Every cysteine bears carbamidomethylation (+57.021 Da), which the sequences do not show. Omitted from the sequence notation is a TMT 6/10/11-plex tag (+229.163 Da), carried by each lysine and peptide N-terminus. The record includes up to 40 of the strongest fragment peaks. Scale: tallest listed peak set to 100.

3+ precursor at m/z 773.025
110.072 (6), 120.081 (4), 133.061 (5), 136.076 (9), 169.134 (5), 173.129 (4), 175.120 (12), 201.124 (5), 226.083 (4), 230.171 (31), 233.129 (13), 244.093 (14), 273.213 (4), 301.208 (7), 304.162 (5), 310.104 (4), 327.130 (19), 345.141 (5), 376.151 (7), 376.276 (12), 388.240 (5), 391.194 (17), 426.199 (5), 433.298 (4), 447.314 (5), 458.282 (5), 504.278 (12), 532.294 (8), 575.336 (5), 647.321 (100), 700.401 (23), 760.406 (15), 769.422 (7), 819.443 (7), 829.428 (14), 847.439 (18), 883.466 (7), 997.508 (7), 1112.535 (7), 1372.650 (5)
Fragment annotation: {"136.076": "Imm-Y", "173.129": "internal IS-CO", "175.120": "y1", "201.124": "internal IS", "230.171": "tag ion", "273.213": "a1", "301.208": "b1", "304.162": "y2", "376.151": "internal PYD", "388.240": "b2", "391.194": "y3", "504.278": "y4", "532.294": "b4", "647.321": "b5", "700.401": "y6", "760.406": "b6", "769.422": "y7-H3PO4", "819.443": "a7", "829.428": "b7-H2O", "847.439": "b7", "883.466": "y8-H3PO4", "997.508": "y9-H3PO4", "1112.535": "y10-H3PO4", "1372.650": "y12-H3PO4"}
Proposed peptide: ASSGDISPYDNNS[Phospho]PVLSER
Confidence in the match: 0.99
Lower-ranked matches: none
Calculated mass: 2316.0474 Da
Protein match: Rho GTPase-activating protein 6 (Arhgap6, O54834)
Protein positions: 663-681
Species: Mus musculus
Measured neutral mass: 2316.053 Da

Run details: Sample species: Mus musculus. The sample: strain: C57BL/6J; material: pancreatic islets.